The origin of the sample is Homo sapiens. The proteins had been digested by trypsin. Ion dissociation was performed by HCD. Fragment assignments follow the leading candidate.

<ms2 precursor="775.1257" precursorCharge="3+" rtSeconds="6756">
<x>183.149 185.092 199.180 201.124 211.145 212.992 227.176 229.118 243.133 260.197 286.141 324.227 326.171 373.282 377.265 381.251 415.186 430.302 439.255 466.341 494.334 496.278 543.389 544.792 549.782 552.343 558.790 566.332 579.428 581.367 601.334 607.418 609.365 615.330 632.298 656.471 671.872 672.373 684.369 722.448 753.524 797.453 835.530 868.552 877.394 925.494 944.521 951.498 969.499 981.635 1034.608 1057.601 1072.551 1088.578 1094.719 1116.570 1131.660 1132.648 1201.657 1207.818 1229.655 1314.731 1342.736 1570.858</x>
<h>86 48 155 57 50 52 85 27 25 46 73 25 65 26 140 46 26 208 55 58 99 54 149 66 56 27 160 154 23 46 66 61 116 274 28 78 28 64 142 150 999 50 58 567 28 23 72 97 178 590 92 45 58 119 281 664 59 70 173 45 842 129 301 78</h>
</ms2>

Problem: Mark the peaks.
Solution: 260.197 -> y2+, 373.282 -> y3+, 430.302 -> y4+, 543.389 -> y5+, 656.471 -> y6+, 753.524 -> y7+, 377.265 -> y7++, 868.552 -> y8+, 981.635 -> y9+, 1094.719 -> y10+, 286.141 -> b3+, 415.186 -> b4+, 684.369 -> b6+, 969.499 -> b9+, 1116.570 -> b10+, 558.790 -> b10++, 1229.655 -> b11+, 615.330 -> b11++, 1342.736 -> b12+, 671.872 -> b12++, 1570.858 -> b14+, 951.498 -> b9-H2O+, 549.782 -> b10-H2O++, 1088.578 -> a10+, 1201.657 -> a11+, 183.149 -> int. PL-CO, 185.092 -> int. PS, 199.180 -> int. LI-CO, 201.124 -> int. DL-CO, 211.145 -> int. PL, 227.176 -> int. LI, 229.118 -> int. DL, 243.133 -> int. LE, 324.227 -> int. PLL, 326.171 -> int. IDP, 381.251 -> int. PLLG, 439.255 -> int. IIDP, 494.334 -> int. PLLGL, 607.418 -> int. PLLGLL

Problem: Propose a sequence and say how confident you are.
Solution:
1) GDLELRPSTFLIIDPLLGLLK: secure, 99%

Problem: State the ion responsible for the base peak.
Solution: mz=753.524; ion=y7+; description=the last 7 residues (PLLGLLK), charge 1+